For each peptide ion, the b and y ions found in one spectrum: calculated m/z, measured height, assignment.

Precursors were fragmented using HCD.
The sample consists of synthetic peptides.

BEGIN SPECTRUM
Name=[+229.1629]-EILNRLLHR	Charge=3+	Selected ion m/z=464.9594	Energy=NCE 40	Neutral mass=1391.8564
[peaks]
156.5926; 20 (y2++),
175.1190; 999 (y1+),
213.1346; 10 (y3++),
312.1779; 160 (y2+),
347.7272; 20 (y5++),
359.2128; 460 (b1+),
404.7487; 20 (y6++),
425.2619; 230 (y3+),
428.2661; 350 (b5++),
461.2907; 60 (y7++),
472.2969; 509 (b2+),
484.8082; 140 (b6++),
517.8327; 190 (y8++),
538.3460; 190 (y4+),
541.3502; 120 (b7++),
585.3809; 240 (b3+),
609.8796; 140 (b8++),
699.4238; 120 (b4+),
855.5250; 20 (b5+),
968.6090; 10 (b6+),
1034.6582; 50 (y8+),
1081.6931; 90 (b7+)
END SPECTRUM

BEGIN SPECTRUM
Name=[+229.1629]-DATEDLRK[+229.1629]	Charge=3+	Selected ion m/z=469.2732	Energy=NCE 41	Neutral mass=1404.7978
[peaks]
266.6920; 30 (y2++),
323.2341; 999 (y3++),
345.1971; 190 (b1+),
376.2757; 310 (y1+),
380.7476; 40 (y4++),
416.2343; 120 (b2+),
517.2819; 120 (b3+),
531.3113; 100 (y7++),
646.3245; 120 (b4+),
761.3515; 420 (b5+)
END SPECTRUM

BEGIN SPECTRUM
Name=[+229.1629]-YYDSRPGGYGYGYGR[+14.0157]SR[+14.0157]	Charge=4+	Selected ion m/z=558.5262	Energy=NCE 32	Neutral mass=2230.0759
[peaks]
439.8827; 30 (y12+++),
457.7321; 40 (b5++),
520.9271; 999 (y14+++),
559.2693; 220 (y15+++),
610.7940; 10 (y11++),
659.3204; 90 (y12++),
671.3238; 210 (b3+),
673.3223; 20 (b10++),
783.3647; 10 (b12++)
END SPECTRUM

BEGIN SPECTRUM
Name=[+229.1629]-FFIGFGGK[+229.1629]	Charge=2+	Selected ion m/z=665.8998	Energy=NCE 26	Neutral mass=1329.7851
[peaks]
376.2757; 60 (y1+),
377.2386; 470 (b1+),
433.2972; 80 (y2+),
490.3187; 290 (y3+),
524.3070; 450 (b2+),
637.3871; 769 (y4+),
694.4125; 999 (b4+),
807.4926; 330 (y6+),
841.4810; 140 (b5+),
898.5024; 50 (b6+),
954.5610; 380 (y7+)
END SPECTRUM

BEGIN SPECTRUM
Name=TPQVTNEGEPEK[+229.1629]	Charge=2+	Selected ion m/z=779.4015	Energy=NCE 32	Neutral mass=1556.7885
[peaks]
199.1077; 60 (b2+),
327.1663; 160 (b3+),
376.2757; 170 (y1+),
426.2347; 300 (b4+),
505.3183; 30 (y2+),
527.2824; 70 (b5+),
602.3711; 999 (y3+),
728.8777; 170 (y11++),
731.4137; 110 (y4+),
770.3679; 270 (b7+),
788.4351; 509 (y5+),
827.3893; 30 (b8+),
917.4777; 200 (y6+),
956.4319; 80 (b9+),
1031.5206; 280 (y7+),
1132.5684; 629 (y8+),
1231.6367; 210 (y9+),
1359.6953; 60 (y10+)
END SPECTRUM

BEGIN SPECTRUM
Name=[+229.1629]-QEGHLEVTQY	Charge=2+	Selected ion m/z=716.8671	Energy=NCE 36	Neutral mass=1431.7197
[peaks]
182.0812; 40 (y1+),
310.1397; 30 (y2+),
358.2288; 80 (b1+),
397.7216; 370 (b5++),
411.1874; 20 (y3+),
462.2429; 999 (b6++),
487.2714; 150 (b2+),
511.7770; 140 (b7++),
544.2928; 380 (b3+),
562.3009; 30 (b8++),
681.3517; 799 (b4+),
794.4358; 200 (b5+),
923.4784; 380 (b6+),
1022.5468; 80 (b7+),
1123.5945; 20 (b8+)
END SPECTRUM

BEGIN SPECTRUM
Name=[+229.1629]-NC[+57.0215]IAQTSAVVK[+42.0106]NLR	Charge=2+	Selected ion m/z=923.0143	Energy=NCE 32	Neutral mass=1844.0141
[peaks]
175.1190; 480 (y1+),
344.2131; 480 (b1+),
504.2438; 999 (b2+),
572.3515; 160 (y4+),
617.3278; 529 (b3+),
671.4199; 210 (y5+),
688.3650; 500 (b4+),
816.4235; 539 (b5+),
917.4712; 200 (b6+),
928.5574; 340 (y8+),
1029.6051; 450 (y9+),
1075.5404; 310 (b8+),
1157.6637; 440 (y10+),
1174.6088; 370 (b9+),
1228.7008; 839 (y11+),
1273.6772; 350 (b10+),
1341.7849; 370 (y12+),
1501.8156; 270 (y13+)
END SPECTRUM

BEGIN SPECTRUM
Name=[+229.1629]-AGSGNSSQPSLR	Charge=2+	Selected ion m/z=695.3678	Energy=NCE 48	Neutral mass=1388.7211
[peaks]
175.1190; 999 (y1+),
288.2030; 170 (y2+),
301.2073; 480 (b1+),
375.2350; 60 (y3+),
445.2608; 260 (b3+),
472.2878; 340 (y4+),
502.2823; 290 (b4+),
600.3464; 60 (y5+),
616.3252; 470 (b5+),
687.3784; 60 (y6+),
703.3572; 200 (b6+),
790.3893; 220 (b7+),
918.4478; 70 (b8+)
END SPECTRUM

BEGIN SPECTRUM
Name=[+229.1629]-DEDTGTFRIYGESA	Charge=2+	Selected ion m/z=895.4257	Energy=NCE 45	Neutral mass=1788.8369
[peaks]
177.0870; 300 (y2+),
345.1971; 999 (b1+),
474.2397; 320 (b2+),
526.2144; 30 (y5+),
576.2802; 40 (b8++),
589.2667; 859 (b3+),
690.3144; 200 (b4+),
747.3358; 300 (b5+),
795.3995; 30 (y7+),
848.3835; 230 (b6+),
942.4680; 30 (y8+),
995.4519; 70 (b7+),
1043.5156; 30 (y9+),
1100.5371; 40 (y10+),
1201.5848; 150 (y11+),
1316.6117; 20 (y12+),
1445.6543; 40 (y13+)
END SPECTRUM